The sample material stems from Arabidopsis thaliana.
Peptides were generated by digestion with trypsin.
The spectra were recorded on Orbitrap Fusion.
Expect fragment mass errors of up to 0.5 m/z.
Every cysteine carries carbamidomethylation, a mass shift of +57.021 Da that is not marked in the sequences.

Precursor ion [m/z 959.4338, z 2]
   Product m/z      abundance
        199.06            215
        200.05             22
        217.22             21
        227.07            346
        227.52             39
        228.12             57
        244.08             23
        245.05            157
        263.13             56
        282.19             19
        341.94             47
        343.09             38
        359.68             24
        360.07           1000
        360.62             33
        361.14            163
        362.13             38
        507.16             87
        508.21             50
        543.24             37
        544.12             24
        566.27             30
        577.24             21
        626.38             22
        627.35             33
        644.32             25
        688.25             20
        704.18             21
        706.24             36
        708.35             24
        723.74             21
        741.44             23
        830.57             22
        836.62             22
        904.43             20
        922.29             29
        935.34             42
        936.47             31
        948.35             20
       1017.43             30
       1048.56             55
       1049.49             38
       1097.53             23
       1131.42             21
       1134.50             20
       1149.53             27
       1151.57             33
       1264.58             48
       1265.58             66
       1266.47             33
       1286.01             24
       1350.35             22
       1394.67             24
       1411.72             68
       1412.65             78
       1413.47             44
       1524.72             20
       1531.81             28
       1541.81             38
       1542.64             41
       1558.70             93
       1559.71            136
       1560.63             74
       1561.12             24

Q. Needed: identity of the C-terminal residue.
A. Aspartate, symbol D.

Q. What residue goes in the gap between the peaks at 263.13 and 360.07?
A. Gap of 96.94 observed, consistent with residue mass 97.05 for proline (P).

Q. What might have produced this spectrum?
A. DKVSLTCMITDFFPED [confident, 99%]

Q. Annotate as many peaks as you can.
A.
263.13: y2
360.07: y3
507.16: y4
244.08: b2
543.24: b5
644.32: b6
935.34: b8
1048.56: b9
1149.53: b10
1264.58: b11
1411.72: b12
1558.70: b13
245.05: y2-18
227.07: b2-17
626.38: b6-18
627.35: b6-17
1131.42: b10-18
1394.67: b12-17
1541.81: b13-17
936.47: b8 13C
1049.49: b9 13C
1542.64: b13-17 13C

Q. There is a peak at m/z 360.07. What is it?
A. Assignment for m/z 360.07: y3, i.e. the last 3 residues (PED), charge 1+.

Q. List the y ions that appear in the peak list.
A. y2, y3 and y4.

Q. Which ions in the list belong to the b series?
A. b2, b5, b6, b8, b9, b10, b11, b12 and b13.